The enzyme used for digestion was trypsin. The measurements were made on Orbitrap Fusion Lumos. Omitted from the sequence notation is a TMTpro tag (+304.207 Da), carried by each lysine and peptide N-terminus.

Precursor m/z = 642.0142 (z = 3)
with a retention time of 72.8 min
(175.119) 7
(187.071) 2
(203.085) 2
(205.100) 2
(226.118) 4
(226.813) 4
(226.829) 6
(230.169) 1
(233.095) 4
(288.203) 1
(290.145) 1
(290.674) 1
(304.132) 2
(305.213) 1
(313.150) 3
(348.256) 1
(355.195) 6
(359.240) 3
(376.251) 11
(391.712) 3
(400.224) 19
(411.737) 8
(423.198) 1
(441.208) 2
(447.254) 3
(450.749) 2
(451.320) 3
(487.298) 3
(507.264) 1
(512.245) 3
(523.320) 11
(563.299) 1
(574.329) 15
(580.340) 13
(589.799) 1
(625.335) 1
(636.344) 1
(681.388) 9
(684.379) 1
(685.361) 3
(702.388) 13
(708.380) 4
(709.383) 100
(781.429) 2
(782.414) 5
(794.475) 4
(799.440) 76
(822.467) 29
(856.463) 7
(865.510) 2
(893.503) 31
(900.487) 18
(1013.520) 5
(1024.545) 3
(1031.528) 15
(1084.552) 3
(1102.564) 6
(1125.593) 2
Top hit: AFGELAMTPQSQALR
ID confidence: secure
Molecular formula: C78[13C]7H139N21[15N]2O25S | Mass error: -0.1 ppm | Share of listed intensity explained: 90% | Cleavages seen: 14 of 14 | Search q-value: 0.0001 | Observed mass: 1923.021 Da
Peak assignments:
- y1, 175.119
- y2, 288.203
- y3, 359.240
- y4, 487.298
- y5, 574.329
- y6, 702.388
- y7, 799.440
- y7^2, 400.224
- y8, 900.487
- y8^2, 450.749
- y9, 1031.528
- y10, 1102.564
- b1, 376.251
- b2, 523.320
- b3, 580.340
- b4, 709.383
- b5, 822.467
- b6, 893.503
- b7, 1024.545
- b8, 1125.593
- y6-H2O, 684.379
- y6-NH3, 685.361
- y7-H2O, 781.429
- y7-NH3, 782.414
- y7-NH3^2, 391.712
- y9-H2O, 1013.520
- y9-H2O^2, 507.264
- y10-H2O, 1084.552
- a1, 348.256
- a4, 681.388
- a5, 794.475
- a6, 865.510
- p-NH3^3, 636.344
- internal GE, 187.071
- internal AM, 203.085
- internal MT-CO, 205.100
- internal PQ, 226.118
- internal MT, 233.095
- internal AMT, 304.132
- internal PQS, 313.150
- internal PQSQ, 441.208
- internal PQSQA, 512.245
- intact tag, 305.213